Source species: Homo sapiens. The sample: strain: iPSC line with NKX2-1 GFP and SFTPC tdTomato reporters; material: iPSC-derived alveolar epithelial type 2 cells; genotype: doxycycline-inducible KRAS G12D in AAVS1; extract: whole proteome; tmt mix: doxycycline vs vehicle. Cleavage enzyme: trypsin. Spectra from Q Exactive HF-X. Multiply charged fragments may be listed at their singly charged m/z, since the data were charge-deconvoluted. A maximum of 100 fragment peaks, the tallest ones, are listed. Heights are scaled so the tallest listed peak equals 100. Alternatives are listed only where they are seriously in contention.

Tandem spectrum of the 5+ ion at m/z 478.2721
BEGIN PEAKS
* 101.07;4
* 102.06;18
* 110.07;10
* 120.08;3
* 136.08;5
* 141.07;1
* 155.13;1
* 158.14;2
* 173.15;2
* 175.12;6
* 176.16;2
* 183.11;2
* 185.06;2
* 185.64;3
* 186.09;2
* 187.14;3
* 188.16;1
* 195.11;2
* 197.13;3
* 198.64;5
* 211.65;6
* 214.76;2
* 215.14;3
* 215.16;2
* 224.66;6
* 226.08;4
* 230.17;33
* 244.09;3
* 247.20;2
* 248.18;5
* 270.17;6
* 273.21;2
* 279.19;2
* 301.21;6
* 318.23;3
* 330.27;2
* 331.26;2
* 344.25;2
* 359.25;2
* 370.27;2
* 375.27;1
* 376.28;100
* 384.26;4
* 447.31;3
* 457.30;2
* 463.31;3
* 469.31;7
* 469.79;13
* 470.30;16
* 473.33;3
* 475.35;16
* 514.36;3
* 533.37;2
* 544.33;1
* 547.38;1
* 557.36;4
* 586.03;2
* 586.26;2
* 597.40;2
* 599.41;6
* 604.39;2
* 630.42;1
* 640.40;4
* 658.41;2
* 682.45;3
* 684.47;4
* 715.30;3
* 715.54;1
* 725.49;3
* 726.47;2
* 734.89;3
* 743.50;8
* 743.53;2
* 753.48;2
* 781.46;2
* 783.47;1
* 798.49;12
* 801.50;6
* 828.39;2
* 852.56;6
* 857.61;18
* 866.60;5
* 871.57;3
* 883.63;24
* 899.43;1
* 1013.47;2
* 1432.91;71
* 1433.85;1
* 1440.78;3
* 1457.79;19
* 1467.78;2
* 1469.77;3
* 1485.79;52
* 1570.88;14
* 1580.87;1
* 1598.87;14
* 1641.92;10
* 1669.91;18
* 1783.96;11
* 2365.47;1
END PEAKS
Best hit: AK(tmt)QTLENERGELANEVK(tmt) [99%]
Intensity explained: 47% | Bonds covered: 9 of 16 | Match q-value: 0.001 | From protein: Myosin-9 (MYH9, P35579) | Organism: Homo sapiens | Neutral mass: 2386.324 Da | Residues whose order the peaks leave open: A1-K2, L5-E11
Matched peaks:
mz,ion
101.07,immonium Q
102.06,immonium E
215.16,b2++
230.17,intact tag
279.19,b3++
359.25,y1-NH3+
376.28,y1+
475.35,y2+
557.36,b3+
604.39,y3+
630.42,a4+
640.40,b4-H2O+
658.41,b4+
734.89,b11-NH3++
753.48,b5-H2O+
1457.79,a11+
1467.78,b11-H2O+
1485.79,b11+
1570.88,a12+
1580.87,b12-H2O+
1598.87,b12+
1641.92,a13+
1669.91,b13+
1783.96,b14+